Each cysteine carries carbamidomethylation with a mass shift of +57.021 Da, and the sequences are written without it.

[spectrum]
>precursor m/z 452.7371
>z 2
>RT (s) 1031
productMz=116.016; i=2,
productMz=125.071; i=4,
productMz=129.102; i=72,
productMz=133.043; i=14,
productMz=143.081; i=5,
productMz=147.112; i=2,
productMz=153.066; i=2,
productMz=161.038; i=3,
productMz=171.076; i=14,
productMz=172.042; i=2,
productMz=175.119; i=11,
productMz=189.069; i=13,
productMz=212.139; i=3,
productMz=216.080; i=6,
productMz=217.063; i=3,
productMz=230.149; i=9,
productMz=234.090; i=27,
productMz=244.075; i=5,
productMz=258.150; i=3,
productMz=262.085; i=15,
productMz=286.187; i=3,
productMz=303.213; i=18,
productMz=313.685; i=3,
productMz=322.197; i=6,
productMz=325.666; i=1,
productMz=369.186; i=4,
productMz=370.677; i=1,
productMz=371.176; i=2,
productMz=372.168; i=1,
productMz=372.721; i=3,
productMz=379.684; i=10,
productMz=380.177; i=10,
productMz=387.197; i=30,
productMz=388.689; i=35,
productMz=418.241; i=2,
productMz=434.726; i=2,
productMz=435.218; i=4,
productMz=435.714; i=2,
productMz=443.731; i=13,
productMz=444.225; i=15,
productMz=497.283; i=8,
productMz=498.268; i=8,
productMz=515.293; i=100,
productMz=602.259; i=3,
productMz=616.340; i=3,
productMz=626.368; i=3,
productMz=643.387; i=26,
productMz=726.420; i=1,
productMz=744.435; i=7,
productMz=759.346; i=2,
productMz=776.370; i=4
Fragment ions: 147.112 y1; 303.213 y2; 418.241 y3; 515.293 y4; 258.150 y4++; 643.387 y5; 322.197 y5++; 744.435 y6; 372.721 y6++; 262.085 b2; 602.259 b5; 379.684 b6++; 129.102 y1-H2O; 286.187 y2-NH3; 497.283 y4-H2O; 498.268 y4-NH3; 313.685 y5-NH3++; 726.420 y6-H2O; 244.075 b2-H2O; 372.168 b3-H2O; 370.677 b6-H2O++; 133.043 a1; 234.090 a2; 443.731 precursor-H2O++; 444.225 precursor-NH3++; 212.139 internal TK-H2O; 230.149 internal TK; 369.186 internal PDR
Candidates:
* CTKPDRK, firm
Mods: only the fixed ones | Matched intensity: 70% | Protein match: Protein transport protein Sec61 subunit gamma (SEC61G, P60059) | Location: 25-31 | Measured neutral mass: 903.460 Da | Residues whose order the peaks leave open: none

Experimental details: Organism(s): Homo sapiens. Proteins were cut into peptides with trypsin. The instrument was Q Exactive HF.